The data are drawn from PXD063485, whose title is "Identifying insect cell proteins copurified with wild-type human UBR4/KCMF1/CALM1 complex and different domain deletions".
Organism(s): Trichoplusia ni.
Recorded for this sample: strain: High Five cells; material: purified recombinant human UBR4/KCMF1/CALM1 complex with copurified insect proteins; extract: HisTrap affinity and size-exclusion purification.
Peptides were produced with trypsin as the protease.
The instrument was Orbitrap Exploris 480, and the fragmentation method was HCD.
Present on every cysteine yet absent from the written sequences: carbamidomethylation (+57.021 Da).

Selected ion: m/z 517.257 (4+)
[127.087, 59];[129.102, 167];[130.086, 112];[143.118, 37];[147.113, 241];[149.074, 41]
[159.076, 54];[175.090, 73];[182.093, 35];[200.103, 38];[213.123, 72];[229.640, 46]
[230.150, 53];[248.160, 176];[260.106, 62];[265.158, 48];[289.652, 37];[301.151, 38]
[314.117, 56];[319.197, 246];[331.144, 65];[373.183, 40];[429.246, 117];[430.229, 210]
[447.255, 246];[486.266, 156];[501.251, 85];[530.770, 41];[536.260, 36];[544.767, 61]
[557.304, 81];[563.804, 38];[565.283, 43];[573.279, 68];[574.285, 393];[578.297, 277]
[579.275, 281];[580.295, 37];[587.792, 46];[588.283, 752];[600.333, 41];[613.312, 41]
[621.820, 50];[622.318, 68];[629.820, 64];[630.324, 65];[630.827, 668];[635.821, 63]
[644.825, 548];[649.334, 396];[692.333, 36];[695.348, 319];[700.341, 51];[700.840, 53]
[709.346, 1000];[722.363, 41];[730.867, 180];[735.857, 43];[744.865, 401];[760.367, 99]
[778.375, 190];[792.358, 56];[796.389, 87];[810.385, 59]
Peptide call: ERSLAQCRSSLEAMQATK (99%)
Elemental formula: C82H144N28O30S2
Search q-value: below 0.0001
From protein: Structural maintenance of chromosomes protein (LOC113505843, A0A7E5WUG4)
Position in protein: 757-774
Precursor neutral mass: 2064.999 Da
Assigned peaks:
[127.087, 59] <unassigned>;[129.102, 167] <y1-H2O>;[130.086, 112] <y1-NH3>;[143.118, 37] <unassigned>;[147.113, 241] <y1>;[149.074, 41] <unassigned>
[159.076, 54] <unassigned>;[175.090, 73] <unassigned>;[182.093, 35] <unassigned>;[200.103, 38] <internal AQ>;[213.123, 72] <unassigned>;[229.640, 46] <unassigned>
[230.150, 53] <y2-H2O>;[248.160, 176] <y2>;[260.106, 62] <internal MQ>;[265.158, 48] <unassigned>;[289.652, 37] <y5++>;[301.151, 38] <internal QAT>
[314.117, 56] <unassigned>;[319.197, 246] <y3>;[331.144, 65] <internal AMQ>;[373.183, 40] <b3>;[429.246, 117] <y4-H2O>;[430.229, 210] <y4-NH3>
[447.255, 246] <y4>;[486.266, 156] <b4>;[501.251, 85] <b8++>;[530.770, 41] <unassigned>;[536.260, 36] <unassigned>;[544.767, 61] <b9++>
[557.304, 81] <b5>;[563.804, 38] <unassigned>;[565.283, 43] <y15+++>;[573.279, 68] <unassigned>;[574.285, 393] <unassigned>;[578.297, 277] <y5>
[579.275, 281] <b10-H2O++>;[580.295, 37] <unassigned>;[587.792, 46] <unassigned>;[588.283, 752] <b10++>;[600.333, 41] <unassigned>;[613.312, 41] <unassigned>
[621.820, 50] <unassigned>;[622.318, 68] <unassigned>;[629.820, 64] <unassigned>;[630.324, 65] <unassigned>;[630.827, 668] <unassigned>;[635.821, 63] <b11-H2O++>
[644.825, 548] <b11++>;[649.334, 396] <y6>;[692.333, 36] <unassigned>;[695.348, 319] <unassigned>;[700.341, 51] <b12-H2O++>;[700.840, 53] <b12-H2O++ 13C>
[709.346, 1000] <b12++>;[722.363, 41] <unassigned>;[730.867, 180] <unassigned>;[735.857, 43] <b13-H2O++>;[744.865, 401] <b13++>;[760.367, 99] <y7-H2O>
[778.375, 190] <y7>;[792.358, 56] <unassigned>;[796.389, 87] <unassigned>;[810.385, 59] <b14++>